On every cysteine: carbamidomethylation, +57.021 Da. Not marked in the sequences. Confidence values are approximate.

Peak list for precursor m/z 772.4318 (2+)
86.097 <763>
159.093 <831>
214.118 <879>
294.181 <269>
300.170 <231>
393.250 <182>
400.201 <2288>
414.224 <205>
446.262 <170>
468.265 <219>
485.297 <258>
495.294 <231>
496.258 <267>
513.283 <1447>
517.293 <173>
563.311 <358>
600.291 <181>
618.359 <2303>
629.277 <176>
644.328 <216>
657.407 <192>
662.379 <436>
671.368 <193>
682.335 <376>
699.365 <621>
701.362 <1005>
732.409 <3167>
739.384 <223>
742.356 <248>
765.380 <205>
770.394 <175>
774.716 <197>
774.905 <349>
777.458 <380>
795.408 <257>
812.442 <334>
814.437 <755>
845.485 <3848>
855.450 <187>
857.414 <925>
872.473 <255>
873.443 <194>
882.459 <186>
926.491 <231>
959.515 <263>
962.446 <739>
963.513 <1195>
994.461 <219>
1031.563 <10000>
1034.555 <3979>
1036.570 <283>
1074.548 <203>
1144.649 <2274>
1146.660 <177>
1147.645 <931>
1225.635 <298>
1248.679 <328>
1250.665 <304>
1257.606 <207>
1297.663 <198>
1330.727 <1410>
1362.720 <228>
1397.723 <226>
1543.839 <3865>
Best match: VNWLWINPQVFK (prob. 0.90)
PTMs: none | Calculated monoisotopic mass: 1542.8347 Da | Intensity explained: 68% | Backbone bonds with an ion: 9 of 11 | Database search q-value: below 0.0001 | Precursor neutral mass: 1542.849 Da | Residues the ladder does not order: V1-N2, P8-Q9
Marked peaks:
m/z 294.181: y2
m/z 393.250: y3
m/z 618.359: y5
m/z 732.409: y6
m/z 845.485: y7
m/z 1031.563: y8
m/z 1144.649: y9
m/z 1330.727: y10
m/z 214.118: b2
m/z 400.201: b3
m/z 513.283: b4
m/z 699.365: b5
m/z 812.442: b6
m/z 926.491: b7
m/z 1250.665: b10
m/z 1397.723: b11
m/z 496.258: b4-NH3
m/z 682.335: b5-NH3
m/z 795.408: b6-NH3
m/z 671.368: a5
m/z 1543.839: prec
m/z 300.170: WL internal
m/z 600.291: NWLW internal
m/z 86.097: imm. L/I
m/z 159.093: imm. W

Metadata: In terms of species, the sample is from Pseudomonas fluorescens. Experimental condition: material: cells; medium: BHI broth; time: 24 h growth; extract: whole-cell lysate, tryptic digest. Cleavage enzyme: trypsin. Measured on TripleTOF 6600.